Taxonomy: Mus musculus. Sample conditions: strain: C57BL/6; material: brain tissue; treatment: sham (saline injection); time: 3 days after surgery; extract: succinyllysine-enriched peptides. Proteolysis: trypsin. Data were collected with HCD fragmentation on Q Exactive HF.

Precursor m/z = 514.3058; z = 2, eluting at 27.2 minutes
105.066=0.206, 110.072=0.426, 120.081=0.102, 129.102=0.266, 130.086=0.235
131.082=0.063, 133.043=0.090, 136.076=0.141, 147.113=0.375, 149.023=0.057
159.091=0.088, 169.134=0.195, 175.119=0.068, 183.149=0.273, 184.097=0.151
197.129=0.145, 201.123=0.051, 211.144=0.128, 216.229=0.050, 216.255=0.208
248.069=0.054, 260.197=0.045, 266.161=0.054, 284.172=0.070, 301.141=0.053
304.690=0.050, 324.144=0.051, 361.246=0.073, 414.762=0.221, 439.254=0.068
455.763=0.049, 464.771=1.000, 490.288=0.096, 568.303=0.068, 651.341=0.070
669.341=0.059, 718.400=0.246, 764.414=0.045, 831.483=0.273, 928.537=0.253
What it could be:
1) VPLK[Succinyl]ETIK | probable
Modified residues: succinylation on K4 | Elemental formula: C47H82N10O15 | Calculated monoisotopic mass: 1026.5961 Da | Explained intensity: 61% | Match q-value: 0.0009 | Source protein: ATP synthase F(1) complex catalytic subunit beta, mitochondrial (Atp5f1b, P56480) | Organism: Mus musculus | Cleavage: one end was not made by the enzyme | Stretches of unproven order: none
Labelled peaks:
129.102,y1-H2O
130.086,y1-NH3
147.113,y1
169.134,a2
183.149,int PL-CO
197.129,b2
211.144,int PL
260.197,y2
361.246,y3
439.254,int PLK[Succinyl]
455.763,y7-H2O²⁺
464.771,y7²⁺
490.288,y4
669.341,int PLK[Succinyl]ET
718.400,y5
831.483,y6
928.537,y7